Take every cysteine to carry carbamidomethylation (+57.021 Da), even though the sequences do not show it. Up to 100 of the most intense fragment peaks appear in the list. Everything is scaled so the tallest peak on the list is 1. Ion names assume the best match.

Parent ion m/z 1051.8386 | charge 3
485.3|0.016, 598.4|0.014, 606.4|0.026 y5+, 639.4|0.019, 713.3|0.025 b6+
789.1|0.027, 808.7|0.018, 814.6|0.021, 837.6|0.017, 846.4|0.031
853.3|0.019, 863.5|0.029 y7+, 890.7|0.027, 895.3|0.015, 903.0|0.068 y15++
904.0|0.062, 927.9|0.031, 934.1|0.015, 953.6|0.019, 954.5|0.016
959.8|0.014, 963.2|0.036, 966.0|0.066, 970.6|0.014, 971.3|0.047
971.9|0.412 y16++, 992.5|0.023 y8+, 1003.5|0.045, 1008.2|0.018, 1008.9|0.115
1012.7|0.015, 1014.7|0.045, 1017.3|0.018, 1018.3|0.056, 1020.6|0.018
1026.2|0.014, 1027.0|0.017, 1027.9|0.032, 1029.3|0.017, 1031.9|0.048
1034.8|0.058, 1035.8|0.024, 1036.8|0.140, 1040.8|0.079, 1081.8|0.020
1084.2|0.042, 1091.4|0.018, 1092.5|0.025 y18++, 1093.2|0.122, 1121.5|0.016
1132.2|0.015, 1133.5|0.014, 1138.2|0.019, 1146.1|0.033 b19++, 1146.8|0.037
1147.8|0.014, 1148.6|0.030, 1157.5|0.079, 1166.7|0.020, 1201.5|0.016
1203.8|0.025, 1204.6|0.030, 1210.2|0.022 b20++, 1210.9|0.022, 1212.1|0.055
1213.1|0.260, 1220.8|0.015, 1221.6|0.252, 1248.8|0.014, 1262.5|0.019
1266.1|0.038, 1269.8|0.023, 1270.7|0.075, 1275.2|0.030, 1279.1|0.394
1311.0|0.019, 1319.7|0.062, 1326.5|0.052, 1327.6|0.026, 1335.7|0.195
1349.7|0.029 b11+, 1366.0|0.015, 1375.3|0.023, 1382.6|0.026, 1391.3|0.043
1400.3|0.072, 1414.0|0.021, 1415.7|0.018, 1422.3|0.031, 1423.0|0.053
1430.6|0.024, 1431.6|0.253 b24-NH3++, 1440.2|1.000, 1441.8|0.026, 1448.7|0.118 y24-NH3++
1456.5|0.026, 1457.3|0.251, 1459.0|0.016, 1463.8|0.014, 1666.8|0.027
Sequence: LQNEIDQELEHNNSLVREEKETNDTR
Probability correct: 0.99
PTMs: none
Elemental formula: C128H209N41O52
Theoretical neutral mass: 3152.4970 Da
Error: -1.0 ppm
Matched intensity: 17%
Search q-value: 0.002
Organism: Mus musculus
Observed mass: 3152.494 Da
Order taken from the database: L1-D6, Q7-E8, L9-E10, N12-E18, T22-R26

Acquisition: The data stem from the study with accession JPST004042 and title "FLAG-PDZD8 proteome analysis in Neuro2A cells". Sample organism: Mus musculus. The sample: strain: Neuro2A; material: cells; extract: anti-FLAG immunoprecipitate, SDS-PAGE separated. The sample was digested using trypsin. Measured on LTQ Orbitrap. MS2 resolution: low (0.5 m/z tolerance).